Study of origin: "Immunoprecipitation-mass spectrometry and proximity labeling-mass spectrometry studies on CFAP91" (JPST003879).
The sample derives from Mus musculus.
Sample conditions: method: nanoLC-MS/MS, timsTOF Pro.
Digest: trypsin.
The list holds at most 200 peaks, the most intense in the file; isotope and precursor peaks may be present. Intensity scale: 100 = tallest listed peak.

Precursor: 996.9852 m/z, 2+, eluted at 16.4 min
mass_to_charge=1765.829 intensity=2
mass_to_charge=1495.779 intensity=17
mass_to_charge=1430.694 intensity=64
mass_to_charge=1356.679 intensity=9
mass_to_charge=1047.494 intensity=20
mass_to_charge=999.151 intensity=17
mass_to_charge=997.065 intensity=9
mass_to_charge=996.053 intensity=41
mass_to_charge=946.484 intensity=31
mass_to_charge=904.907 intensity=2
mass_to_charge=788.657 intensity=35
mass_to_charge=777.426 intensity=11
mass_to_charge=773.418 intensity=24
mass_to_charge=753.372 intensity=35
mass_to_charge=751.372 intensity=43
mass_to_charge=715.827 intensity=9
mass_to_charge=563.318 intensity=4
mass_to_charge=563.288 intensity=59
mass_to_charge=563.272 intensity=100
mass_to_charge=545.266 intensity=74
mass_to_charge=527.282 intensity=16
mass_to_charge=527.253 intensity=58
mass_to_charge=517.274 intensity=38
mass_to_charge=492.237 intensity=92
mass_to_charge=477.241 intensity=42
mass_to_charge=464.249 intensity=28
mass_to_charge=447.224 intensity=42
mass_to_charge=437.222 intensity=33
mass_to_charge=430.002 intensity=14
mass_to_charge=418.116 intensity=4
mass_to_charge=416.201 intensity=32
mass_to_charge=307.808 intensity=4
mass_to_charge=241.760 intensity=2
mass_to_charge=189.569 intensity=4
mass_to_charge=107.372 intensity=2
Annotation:
477.24 → y4
946.48 → y8
1430.69 → y12
751.37 → y13++
492.24 → b5
563.29 → b6
773.42 → b8
1047.49 → b10
1356.68 → b13
545.27 → b6-H2O
464.25 → a5
Best match: SVSAFAPIC[Carbamidomethyl]NPVLC[Carbamidomethyl]SWGK, probability 90%
Elemental formula: C89H137N23O25S2
Monoisotopic mass: 1991.9597 Da
Intensity explained: 48%
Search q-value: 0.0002
Species: Mus musculus
Residues the ladder does not order: S1-F5, P7-I8, C9-N10, P11-L13, S15-K18